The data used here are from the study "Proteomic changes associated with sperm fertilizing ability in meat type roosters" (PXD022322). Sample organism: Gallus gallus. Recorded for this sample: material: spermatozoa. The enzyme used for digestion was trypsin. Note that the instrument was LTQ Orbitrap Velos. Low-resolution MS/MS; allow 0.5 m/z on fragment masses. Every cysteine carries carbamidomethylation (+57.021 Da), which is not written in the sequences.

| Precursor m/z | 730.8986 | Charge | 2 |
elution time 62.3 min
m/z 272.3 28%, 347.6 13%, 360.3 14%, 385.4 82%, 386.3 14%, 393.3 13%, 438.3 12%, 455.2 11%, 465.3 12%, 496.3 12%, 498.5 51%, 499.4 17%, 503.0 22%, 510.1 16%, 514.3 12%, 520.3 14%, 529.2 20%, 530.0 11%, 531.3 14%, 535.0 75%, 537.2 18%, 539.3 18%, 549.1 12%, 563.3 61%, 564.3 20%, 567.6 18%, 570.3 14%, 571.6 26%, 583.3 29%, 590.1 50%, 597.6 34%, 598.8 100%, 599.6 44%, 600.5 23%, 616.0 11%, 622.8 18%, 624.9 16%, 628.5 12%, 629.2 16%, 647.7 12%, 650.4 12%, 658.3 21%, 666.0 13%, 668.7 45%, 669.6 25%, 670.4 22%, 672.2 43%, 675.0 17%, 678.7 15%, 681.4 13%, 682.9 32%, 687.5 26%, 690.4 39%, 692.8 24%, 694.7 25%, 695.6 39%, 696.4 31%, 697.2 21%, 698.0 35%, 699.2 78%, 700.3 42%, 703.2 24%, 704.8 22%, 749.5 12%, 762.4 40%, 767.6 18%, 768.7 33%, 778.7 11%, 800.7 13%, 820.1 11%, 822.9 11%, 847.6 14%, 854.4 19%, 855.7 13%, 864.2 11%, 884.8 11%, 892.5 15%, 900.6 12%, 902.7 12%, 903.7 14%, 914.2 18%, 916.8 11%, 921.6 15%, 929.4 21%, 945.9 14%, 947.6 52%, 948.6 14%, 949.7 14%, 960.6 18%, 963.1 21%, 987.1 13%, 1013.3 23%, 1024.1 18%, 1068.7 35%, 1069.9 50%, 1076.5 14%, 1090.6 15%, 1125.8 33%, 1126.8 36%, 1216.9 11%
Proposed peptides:
* YTAGPGM(+15.99)VAVLLPR - firm
Mods: oxidation on M7; Molecular formula: C66H109N17O18S; Theoretical neutral mass: 1459.7857 Da; Mass error: -2.1 ppm; Matched intensity: 26%; Organism: Gallus gallus; Stretches of unproven order: Y1-T2, P5-M7, P13-R14
Marked peaks:
y2+	272.3
y3+	385.4
y3+ M+1	386.3
b4+	393.3
y4+	498.5
y4+ M+1	499.4
y10++	535.0
y11++	563.3
y5+	597.6
y12++	598.8
y6+	668.7
y6+ M+1	669.6
y7+	767.6
y10+	1068.7
y11+	1125.8